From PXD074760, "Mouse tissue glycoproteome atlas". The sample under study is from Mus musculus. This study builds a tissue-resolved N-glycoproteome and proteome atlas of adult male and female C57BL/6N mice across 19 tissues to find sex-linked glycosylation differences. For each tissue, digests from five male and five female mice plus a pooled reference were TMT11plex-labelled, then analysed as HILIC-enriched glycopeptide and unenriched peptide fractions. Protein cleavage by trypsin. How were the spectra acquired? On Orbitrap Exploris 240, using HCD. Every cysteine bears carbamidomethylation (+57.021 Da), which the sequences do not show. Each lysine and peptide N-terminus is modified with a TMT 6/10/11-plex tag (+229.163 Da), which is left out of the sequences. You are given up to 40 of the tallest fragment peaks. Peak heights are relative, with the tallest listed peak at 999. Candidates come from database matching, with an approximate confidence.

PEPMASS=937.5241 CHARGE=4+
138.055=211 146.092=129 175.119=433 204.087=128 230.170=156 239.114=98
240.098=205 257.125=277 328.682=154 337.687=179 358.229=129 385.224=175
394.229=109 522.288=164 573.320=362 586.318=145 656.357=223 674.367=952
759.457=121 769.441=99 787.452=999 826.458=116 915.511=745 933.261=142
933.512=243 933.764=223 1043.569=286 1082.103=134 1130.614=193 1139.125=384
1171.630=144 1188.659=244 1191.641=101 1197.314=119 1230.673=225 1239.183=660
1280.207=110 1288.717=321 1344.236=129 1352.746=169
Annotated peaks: {"y1 +R": 175.119, "y16^2+": 1082.103, "y17^2+ +N": 1139.125, "y18^2+ +V": 1188.659, "y19^2+ +T": 1239.183, "y19^3+": 826.458, "y20^2+ +V": 1288.717, "y21^2+ +Q": 1352.746, "y27^3+": 1130.614, "b1 +Q": 358.229, "b3 +SQ": 573.320, "b4 +T": 674.367, "b5 +L": 787.452, "b6 +Q": 915.511, "b7 +Q": 1043.569, "b8 +Q": 1171.630, "b27^3+": 1191.641, "y19-NH3^2+": 1230.673, "y20-NH3^2+": 1280.207, "y21-NH3^2+": 1344.236, "b4-H2O": 656.357, "b5-H2O": 769.441, "a5": 759.457, "parent-NH3^4+": 933.261, "int(QQ)": 257.125, "tag ion": 230.170, "parent-NH3^4+ 13C": 933.512, "parent-NH3^4+ 13C2": 933.764}
Plausible peptides:
1) QSQTLQQQVTVNTEELKGFEVQVTELRR: high, 90%
Error: +8.1 ppm | Backbone bonds with an ion: 12 of 27 | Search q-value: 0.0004 | Taxon: Mus musculus